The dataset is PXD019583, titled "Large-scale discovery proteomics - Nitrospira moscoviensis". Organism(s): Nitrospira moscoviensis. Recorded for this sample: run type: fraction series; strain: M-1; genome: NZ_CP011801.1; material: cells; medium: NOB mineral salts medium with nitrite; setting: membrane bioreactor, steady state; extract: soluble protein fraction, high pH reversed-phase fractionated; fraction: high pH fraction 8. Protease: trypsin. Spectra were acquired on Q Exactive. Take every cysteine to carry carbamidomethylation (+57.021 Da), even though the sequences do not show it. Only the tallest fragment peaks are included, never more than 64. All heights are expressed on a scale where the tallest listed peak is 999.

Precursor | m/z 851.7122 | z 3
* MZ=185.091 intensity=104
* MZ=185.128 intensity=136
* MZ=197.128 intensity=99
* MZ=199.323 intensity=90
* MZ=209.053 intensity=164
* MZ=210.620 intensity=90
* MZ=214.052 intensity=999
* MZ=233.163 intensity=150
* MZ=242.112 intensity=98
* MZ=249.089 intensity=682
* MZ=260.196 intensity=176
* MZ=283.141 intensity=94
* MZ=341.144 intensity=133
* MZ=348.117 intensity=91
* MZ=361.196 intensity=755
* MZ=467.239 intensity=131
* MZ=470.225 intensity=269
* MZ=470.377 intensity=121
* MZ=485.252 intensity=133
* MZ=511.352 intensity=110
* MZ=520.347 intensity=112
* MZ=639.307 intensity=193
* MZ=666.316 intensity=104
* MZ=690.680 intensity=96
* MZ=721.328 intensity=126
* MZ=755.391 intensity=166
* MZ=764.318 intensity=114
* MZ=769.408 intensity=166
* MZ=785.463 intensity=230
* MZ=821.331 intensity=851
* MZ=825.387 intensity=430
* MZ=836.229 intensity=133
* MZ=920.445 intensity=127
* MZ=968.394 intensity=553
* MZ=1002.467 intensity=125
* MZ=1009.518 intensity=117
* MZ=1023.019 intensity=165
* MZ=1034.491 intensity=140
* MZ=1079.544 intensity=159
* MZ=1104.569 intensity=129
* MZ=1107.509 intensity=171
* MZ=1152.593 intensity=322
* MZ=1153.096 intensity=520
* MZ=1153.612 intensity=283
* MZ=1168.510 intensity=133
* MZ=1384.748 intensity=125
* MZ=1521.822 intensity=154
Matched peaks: 233.163 (a2); 283.141 (int(PAN)); 341.144 (int(PDQ)); 361.196 (y2); 467.239 (b4-H2O); 485.252 (b4); 764.318 (y5); 821.331 (y6); 825.387 (b7); 968.394 (y7); 1107.509 (b10); 1168.510 (y9)
Peptide call: FLSHPDQPANYDSLFGCQDWR - good
Monoisotopic mass: 2552.1179 Da; Precursor mass error: -1.2 ppm; Intensity explained: 35%; Cleavages seen: 8 of 20; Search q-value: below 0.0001; Organism: Nitrospira moscoviensis; Observed mass: 2552.115 Da; Stretches of unproven order: F1-H4, P5-Q7, P8-N10, Y11-D12, S13-L14, C17-D19, W20-R21